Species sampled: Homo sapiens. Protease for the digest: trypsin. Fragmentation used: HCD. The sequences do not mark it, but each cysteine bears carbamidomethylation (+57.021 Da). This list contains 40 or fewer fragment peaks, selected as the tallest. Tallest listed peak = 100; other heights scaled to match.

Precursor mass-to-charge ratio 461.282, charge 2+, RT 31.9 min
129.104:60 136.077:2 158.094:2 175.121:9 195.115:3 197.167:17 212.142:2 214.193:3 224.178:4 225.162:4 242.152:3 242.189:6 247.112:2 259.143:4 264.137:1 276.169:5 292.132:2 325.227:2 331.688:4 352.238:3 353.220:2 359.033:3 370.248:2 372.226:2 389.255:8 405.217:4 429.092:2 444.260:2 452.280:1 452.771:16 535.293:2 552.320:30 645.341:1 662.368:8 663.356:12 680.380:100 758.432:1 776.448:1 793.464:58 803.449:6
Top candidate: KIQYLTR
Est. probability: 0.99
Not ruled out: none
Modified residues: none | Elemental formula: C42H72N12O11 | Theoretical neutral mass: 920.5444 Da | Backbone bonds with an ion: 6 of 6 | Protein match: Butyrophilin subfamily 3 member A2 (BTN3A2, P78410) | Protein positions: 316-322 | Organism: Homo sapiens | Stretches of unproven order: none
Matched peaks:
m/z 680.380: y5
m/z 793.464: y6
m/z 552.320: y4
m/z 452.771: prec-NH3++
m/z 663.356: y5-NH3
m/z 175.121: y1
m/z 662.368: y5-H2O
m/z 389.255: y3
m/z 242.189: b2
m/z 276.169: y2
m/z 331.688: y5-H2O++
m/z 224.178: b2-H2O
m/z 225.162: b2-NH3
m/z 259.143: y2-NH3
m/z 405.217: int(IQY)
m/z 214.193: a2
m/z 352.238: b3-H2O
m/z 242.152: int(IQ)
m/z 370.248: b3
m/z 292.132: int(QY)
m/z 353.220: b3-NH3
m/z 158.094: y1-NH3
m/z 136.077: imm Y
m/z 535.293: y4-NH3
m/z 372.226: y3-NH3
m/z 264.137: int(QY-CO)
m/z 452.280: prec-H2O++